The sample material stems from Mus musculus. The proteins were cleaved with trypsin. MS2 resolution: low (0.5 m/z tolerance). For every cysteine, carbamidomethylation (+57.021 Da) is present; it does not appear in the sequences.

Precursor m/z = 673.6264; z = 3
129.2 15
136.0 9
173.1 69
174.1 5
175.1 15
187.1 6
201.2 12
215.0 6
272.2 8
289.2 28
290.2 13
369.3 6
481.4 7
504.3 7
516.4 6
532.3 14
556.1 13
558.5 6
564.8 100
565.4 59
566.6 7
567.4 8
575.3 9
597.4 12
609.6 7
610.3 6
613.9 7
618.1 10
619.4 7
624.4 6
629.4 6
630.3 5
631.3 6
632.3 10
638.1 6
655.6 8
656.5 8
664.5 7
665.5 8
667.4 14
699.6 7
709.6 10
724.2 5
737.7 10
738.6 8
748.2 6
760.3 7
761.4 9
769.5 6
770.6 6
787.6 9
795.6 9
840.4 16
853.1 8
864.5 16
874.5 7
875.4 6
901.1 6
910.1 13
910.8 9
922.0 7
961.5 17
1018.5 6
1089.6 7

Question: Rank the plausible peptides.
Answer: SINDDGSSDPRDIDQDNR
Confidence in the match: firm

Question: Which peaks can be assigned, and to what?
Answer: 173.1 a2 | 175.1 y1 | 201.2 b2 | 272.2 y2-NH3 | 289.2 y2 | 516.4 y8²⁺ | 532.3 y4 | 564.8 y9²⁺ | 629.4 y5-H2O | 709.6 y12²⁺ | 737.7 y13²⁺ | 760.3 y6 | 795.6 y14²⁺ | 853.1 y15²⁺ | 910.1 y16²⁺

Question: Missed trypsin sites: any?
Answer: The missed-cleavage count is 1, with no cut after R11.

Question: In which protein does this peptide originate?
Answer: Atrophin-1 (Atn1, O35126), residues 112 to 129.

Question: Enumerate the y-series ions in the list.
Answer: y1, y2, y4, y6, y8, y9, y12, y13, y14, y15 and y16.